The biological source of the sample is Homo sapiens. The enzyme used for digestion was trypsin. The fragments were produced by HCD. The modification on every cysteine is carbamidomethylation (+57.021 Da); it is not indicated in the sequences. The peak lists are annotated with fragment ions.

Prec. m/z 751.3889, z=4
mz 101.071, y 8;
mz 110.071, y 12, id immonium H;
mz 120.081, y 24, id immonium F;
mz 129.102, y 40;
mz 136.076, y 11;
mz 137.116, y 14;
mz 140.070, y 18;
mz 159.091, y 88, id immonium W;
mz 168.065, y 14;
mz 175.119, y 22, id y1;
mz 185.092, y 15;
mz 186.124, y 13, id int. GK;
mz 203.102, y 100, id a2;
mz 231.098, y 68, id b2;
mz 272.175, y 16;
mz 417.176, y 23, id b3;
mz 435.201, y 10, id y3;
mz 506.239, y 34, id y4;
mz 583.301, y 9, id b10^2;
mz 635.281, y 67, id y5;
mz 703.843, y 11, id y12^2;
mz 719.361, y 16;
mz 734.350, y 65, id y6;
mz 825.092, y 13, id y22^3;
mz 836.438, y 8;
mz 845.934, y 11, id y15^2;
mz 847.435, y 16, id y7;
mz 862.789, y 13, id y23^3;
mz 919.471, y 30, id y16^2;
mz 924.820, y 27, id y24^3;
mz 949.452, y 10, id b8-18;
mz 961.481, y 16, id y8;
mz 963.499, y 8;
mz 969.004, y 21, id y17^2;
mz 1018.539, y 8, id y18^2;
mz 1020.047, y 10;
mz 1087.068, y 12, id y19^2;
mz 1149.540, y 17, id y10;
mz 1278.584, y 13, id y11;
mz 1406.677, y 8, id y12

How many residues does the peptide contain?
26 residues in total.

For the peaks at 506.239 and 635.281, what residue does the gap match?
That is a gap of 129.042, so it matches glutamate (E) (residue mass 129.043).

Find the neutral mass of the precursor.
3001.526 Da [(m/z − 1.00728) × 4].

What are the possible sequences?
TEWLDGKHVVFGKVKEGMNIVEAMER (prob. 99%)